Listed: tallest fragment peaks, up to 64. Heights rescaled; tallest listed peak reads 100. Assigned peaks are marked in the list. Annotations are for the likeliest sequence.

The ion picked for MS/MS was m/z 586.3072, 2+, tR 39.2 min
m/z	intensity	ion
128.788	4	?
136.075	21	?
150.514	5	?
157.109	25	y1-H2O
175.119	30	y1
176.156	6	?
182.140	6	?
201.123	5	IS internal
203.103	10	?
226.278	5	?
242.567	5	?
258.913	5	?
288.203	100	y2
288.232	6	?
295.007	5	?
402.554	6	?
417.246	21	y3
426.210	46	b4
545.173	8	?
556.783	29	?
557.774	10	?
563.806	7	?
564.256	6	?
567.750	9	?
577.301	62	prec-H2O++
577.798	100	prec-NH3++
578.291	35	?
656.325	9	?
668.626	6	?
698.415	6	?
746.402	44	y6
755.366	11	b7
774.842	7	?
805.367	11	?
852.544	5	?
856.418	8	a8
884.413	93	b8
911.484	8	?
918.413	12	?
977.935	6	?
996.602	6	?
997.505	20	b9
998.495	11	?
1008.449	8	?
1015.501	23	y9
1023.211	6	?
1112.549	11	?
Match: RPGDISEELR (confident)
Modifications: none
Chemical formula: C48H82N16O18
Calculated monoisotopic mass: 1170.5993 Da
Precursor error: +0.5 ppm
Cleavages seen: 5 of 9
Protein match: Pre-mRNA-splicing factor sap145 (sap145, Q9UUI3)
Position in protein: 316-325
Neutral mass: 1170.600 Da

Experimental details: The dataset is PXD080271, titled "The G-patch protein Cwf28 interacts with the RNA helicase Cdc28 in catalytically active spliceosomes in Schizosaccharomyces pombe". The sample originates from Schizosaccharomyces pombe. Sample details: strain: h- cwf28-TAP::KanMX4; genotype: Cwf28 C-terminally TAP-tagged; material: tandem affinity purification eluate from cells; treatment: bait: Cwf28-TAP; medium: YE + 5S, 32 °C; extract: tandem affinity purification, tryptic digest. The proteins underwent trypsin digestion. Measured on LTQ Orbitrap Elite (HCD).